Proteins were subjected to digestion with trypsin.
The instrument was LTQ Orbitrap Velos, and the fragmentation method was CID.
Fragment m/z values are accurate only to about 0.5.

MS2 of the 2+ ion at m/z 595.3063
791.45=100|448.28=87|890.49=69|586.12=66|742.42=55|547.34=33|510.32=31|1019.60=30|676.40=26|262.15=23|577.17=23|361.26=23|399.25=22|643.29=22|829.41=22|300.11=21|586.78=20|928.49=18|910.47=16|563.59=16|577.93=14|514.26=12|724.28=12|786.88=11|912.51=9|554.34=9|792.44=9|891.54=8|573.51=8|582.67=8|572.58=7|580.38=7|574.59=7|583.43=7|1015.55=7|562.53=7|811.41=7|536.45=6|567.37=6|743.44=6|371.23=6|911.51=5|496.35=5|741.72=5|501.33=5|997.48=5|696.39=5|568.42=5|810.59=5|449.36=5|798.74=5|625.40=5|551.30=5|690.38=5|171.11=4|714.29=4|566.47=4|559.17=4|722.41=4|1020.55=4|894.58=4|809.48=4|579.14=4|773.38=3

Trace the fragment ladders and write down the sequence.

The 2+ precursor ion, m/z 595.3063, has neutral mass 1188.598 Da.

Series: y; read from: C-terminus; start: water plus a proton (19.018):
y2 262.15: +243.13 = a gap that could be D + K/Q, or E + N, or G + W, or R + S
y3 361.26: +99.11 = V
y4 448.28: +87.02 = S
y5 547.34: +99.06 = V
y6 676.40: +129.06 = E
y7 791.45: +115.05 = D
y8 890.49: +99.04 = V
y9 1019.60: +129.11 = E
Beyond the last y ion, up to the whole peptide (MH+): 170.01 = a gap that could be A + V, or G + L/I

b ladder from the N-terminus, baseline proton = 1.007:
b2 171.11: +170.10 = a gap that could be A + V, or G + L/I
b3 300.11: +129.00 = E
b4 399.25: +99.14 = V
b5 514.26: +115.01 = D
b6 643.29: +129.03 = E
b7 742.42: +99.13 = V
b8 829.41: +86.99 = S
b9 928.49: +99.08 = V
b10 1015.55: +87.06 = S
The last b ion falls 156.04 short of MH+ minus water, which corresponds to R

What the steps support is [170.10 Da]EVDEVSVSR; they leave the rest open.

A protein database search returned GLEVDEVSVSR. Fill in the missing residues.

GL accounts for the 170.10 gap (calc. 170.106).
Total: 1188.599 Da calculated, 1188.598 Da from the precursor.

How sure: 99%
Peak identities: b2 = 171.11, y2 = 262.15, b3 = 300.11, y3 = 361.26, a4 = 371.23, b4 = 399.25, y4 = 448.28, y4 iso1 = 449.36, b5-H2O = 496.35, y9++ = 510.32, b5 = 514.26, y5 = 547.34, prec-H2O++ = 586.12, b6-H2O = 625.40, b6 = 643.29, y6 = 676.40, b7-H2O = 724.28, b7 = 742.42, b7 iso1 = 743.44, y7-H2O = 773.38, y7 = 791.45, y7 iso1 = 792.44, b8-H2O = 811.41, b8 = 829.41, y8 = 890.49, y8 iso1 = 891.54, b9-H2O = 910.47, b9-H2O iso1 = 911.51, b9 = 928.49, b10-H2O = 997.48, b10 = 1015.55, y9 = 1019.60, y9 iso1 = 1020.55